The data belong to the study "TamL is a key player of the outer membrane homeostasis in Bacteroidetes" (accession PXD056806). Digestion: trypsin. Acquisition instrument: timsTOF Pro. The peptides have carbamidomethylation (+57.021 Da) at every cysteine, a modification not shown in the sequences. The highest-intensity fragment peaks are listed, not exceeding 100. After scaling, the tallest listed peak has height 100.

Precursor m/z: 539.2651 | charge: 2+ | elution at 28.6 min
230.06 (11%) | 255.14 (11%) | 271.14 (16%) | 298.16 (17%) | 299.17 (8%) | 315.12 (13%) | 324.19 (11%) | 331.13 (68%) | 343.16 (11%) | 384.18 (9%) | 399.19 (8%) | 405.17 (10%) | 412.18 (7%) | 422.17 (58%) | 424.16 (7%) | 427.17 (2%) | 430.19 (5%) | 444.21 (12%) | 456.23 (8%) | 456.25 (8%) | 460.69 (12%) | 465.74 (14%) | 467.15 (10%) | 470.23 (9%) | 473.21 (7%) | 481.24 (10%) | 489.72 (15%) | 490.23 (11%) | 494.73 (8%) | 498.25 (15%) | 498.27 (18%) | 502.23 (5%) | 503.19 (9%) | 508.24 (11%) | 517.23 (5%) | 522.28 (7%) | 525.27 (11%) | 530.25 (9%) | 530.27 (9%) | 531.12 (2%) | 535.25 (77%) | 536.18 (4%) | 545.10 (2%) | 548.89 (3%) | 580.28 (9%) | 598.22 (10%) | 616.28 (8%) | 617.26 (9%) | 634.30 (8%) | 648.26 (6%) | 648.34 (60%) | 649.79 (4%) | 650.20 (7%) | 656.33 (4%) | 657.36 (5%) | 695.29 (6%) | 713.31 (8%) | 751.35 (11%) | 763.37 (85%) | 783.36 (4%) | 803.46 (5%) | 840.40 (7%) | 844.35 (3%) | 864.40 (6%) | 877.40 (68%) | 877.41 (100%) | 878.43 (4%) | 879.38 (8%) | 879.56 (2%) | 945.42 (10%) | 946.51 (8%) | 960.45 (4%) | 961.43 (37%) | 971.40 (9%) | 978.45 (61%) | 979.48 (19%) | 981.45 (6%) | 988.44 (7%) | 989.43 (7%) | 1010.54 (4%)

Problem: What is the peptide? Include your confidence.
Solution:
#1 VTNDILCDK: almost certain, 99%

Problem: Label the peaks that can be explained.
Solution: 331.13 (internal-TND) | 343.16 (internal-NDI) | 412.18 (b4-H2O) | 422.17 (y3) | 430.19 (b4) | 444.21 (internal-TNDI) | 489.72 (y8²⁺) | 502.23 (internal-DILC) | 525.27 (b5-H2O) | 530.27 (prec-H2O²⁺) | 535.25 (y4) | 648.34 (y5) | 763.37 (y6) | 877.41 (y7) | 960.45 (y8-H2O) | 961.43 (y8-NH3) | 978.45 (y8)

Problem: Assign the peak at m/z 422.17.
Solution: The peak at m/z 422.17 comes from y3, that is, the last 3 residues (CDK), charge 1+.

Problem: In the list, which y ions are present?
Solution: y3, y4, y5, y6, y7 and y8.